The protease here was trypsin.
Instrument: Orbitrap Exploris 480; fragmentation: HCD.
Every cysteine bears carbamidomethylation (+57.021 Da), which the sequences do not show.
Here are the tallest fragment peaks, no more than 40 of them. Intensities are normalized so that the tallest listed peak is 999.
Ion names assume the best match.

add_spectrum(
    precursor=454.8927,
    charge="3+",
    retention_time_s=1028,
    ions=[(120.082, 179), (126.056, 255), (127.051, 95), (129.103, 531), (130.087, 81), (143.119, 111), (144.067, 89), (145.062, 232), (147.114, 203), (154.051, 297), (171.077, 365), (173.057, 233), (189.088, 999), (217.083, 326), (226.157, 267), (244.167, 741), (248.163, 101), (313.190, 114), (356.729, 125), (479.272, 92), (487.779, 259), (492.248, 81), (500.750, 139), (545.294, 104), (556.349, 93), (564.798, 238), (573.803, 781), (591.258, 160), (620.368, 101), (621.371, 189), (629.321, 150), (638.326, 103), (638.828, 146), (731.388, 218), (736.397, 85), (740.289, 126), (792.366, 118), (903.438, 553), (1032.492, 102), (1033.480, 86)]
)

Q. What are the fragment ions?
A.
F immonium	120.082
y1-H2O	129.103
y1-NH3	130.087
internal GD-CO	145.062
y1	147.114
internal GD	173.057
a2	189.088
b2	217.083
y2-H2O	226.157
y2	244.167
internal PSK	313.190
y6²⁺	356.729
y8²⁺	487.779
y9²⁺	545.294
y5	556.349
y10-H2O²⁺	564.798
y10²⁺	573.803
y11-H2O²⁺	629.321
y11²⁺	638.326
y11²⁺ iso1	638.828

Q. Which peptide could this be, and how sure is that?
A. SEGDFDRPSKPK
Confidence: firm

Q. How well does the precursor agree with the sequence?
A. Calculated m/z 454.8931 implies an error of -0.9 ppm.

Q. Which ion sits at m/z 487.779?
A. m/z 487.779: y8²⁺, the last 8 residues (FDRPSKPK), charge 2+.

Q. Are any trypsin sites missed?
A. No missed sites.

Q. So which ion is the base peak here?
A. The peak at m/z 189.088 is a2: the first 2 residues (SE), charge 1+, minus CO.